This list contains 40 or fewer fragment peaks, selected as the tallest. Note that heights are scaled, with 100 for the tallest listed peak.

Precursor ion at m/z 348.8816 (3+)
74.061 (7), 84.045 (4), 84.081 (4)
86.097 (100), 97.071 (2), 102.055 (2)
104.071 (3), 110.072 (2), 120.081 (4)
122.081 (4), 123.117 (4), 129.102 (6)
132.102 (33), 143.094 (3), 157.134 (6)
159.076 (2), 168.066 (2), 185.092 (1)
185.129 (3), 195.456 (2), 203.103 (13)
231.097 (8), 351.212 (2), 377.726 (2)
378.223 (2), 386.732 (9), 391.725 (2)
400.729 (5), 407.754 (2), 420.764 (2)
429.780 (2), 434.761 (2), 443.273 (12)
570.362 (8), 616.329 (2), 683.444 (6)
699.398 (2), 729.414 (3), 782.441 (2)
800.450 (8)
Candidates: {"TEKKEIAIL": "99%"}
Modifications: none
Error: +0.3 ppm
Intensity explained: 71%
Backbone bonds with an ion: 5 of 8
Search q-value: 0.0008
Protein: Cell cycle progression protein 1 (CCPG1, Q9ULG6)
Position in protein: 419-427
Taxon: Homo sapiens
Residues the ladder does not order: T1-E2, K3-E5
Peak assignments: 74.061 -> a1, 84.045 -> immonium E-H2O, 84.081 -> immonium K-NH3, 86.097 -> immonium L/I, 102.055 -> immonium E, 132.102 -> y1, 157.134 -> internal IA-CO, 185.129 -> internal IA, 203.103 -> a2, 231.097 -> b2, 391.725 -> b7-H2O++, 400.729 -> b7++, 616.329 -> b5, 729.414 -> b6, 782.441 -> b7-H2O, 800.450 -> b7

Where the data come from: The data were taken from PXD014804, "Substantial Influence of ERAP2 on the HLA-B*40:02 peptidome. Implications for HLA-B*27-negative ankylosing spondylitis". organism=Homo sapiens. Note that the peptides were measured with no protease digestion. Mass spectrometer: Q Exactive. Fragmentation method: HCD.